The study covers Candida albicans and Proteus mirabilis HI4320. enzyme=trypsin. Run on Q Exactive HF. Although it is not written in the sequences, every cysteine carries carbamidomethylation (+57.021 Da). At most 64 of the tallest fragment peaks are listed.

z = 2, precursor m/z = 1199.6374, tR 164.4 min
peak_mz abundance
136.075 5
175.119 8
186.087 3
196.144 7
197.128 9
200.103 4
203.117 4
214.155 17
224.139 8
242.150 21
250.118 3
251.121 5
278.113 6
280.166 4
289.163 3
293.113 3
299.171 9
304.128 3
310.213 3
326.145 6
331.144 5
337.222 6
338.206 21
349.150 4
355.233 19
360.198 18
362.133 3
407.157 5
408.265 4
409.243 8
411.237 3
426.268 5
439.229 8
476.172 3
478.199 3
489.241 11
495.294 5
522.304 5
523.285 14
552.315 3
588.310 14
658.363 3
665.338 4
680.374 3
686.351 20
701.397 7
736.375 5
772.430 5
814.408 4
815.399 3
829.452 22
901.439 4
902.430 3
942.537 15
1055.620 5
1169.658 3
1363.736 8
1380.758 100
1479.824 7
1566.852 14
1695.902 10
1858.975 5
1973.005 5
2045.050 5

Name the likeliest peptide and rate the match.
QLLANYESVPNNIIGAIVEANR (99%)

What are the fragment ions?
136.08: imm(Y), 175.12: y(1), 186.09: int(AN), 197.13: int(VP), 214.16: a(2), 224.14: b(2)-H2O, 242.15: b(2), 250.12: int(NY-CO), 278.11: int(NY), 289.16: y(2), 293.11: int(YE), 299.17: int(LAN), 326.15: int(PNN), 337.22: b(3)-H2O, 338.21: b(3)-NH3, 349.15: int(ANY), 355.23: b(3), 360.20: y(3), 407.16: int(NYE), 409.24: b(4)-NH3, 426.27: b(4), 439.23: int(PNNI), 489.24: y(4), 522.30: b(5)-H2O, 523.29: b(5)-NH3, 552.32: int(PNNII), 588.31: y(5), 686.35: b(6)-NH3, 701.40: y(6), 772.43: y(7), 814.41: b(7)-H2O, 815.40: b(7)-NH3, 829.45: y(8), 901.44: b(8)-H2O, 902.43: b(8)-NH3, 942.54: y(9), 1055.62: y(10), 1169.66: y(11), 1363.74: y(13)-NH3, 1380.76: y(13), 1479.82: y(14), 1566.85: y(15), 1695.90: y(16), 1858.98: y(17), 1973.01: y(18)

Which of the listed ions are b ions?
b2, b3 and b4.

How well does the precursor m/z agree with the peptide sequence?
The error is -2.1 ppm, given a calculated m/z of 1199.6399.

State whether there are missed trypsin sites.
None.

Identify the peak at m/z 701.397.
m/z 701.397 is due to y(6), that is, the last 6 residues (IVEANR), charge 1+.